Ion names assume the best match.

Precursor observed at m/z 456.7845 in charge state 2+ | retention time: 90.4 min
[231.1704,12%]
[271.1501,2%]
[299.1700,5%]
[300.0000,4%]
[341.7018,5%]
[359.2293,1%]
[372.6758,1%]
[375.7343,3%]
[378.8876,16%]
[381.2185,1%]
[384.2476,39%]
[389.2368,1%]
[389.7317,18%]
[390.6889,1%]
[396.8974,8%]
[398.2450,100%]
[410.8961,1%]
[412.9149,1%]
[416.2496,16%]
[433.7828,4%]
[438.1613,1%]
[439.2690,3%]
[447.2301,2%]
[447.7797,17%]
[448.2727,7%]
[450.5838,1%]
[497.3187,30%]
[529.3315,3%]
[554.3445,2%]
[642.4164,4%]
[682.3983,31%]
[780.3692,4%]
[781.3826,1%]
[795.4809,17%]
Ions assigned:
231.17 y2 +IV
359.23 y3 +Q
416.25 y4 +G
529.33 y5 +I
642.42 y6 +L
271.15 b2 +NR
497.32 b4 +LI
554.34 b5 +G
682.40 b6 +Q
341.70 b6^2
795.48 b7 +I
398.25 b7^2
389.24 b7-18^2
389.73 b7-17^2
447.78 precursor-18^2
448.27 precursor-17^2
299.17 internal IGQ
Ranked matches:
1. NRLIGQIV (prob. 0.99)
Modified residues: none
Calculated monoisotopic mass: 911.5553 Da
Precursor mass error: -0.9 ppm
Explained intensity: 75%
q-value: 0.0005

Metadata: The biological source of the sample is Homo sapiens. The sample: material: peripheral blood mononuclear cells; clinical group: acute myeloid leukemia; extract: HLA-bound peptides (immunoprecipitation). A protease was not used on the sample before the peptides were measured. Fragmentation was carried out by CID.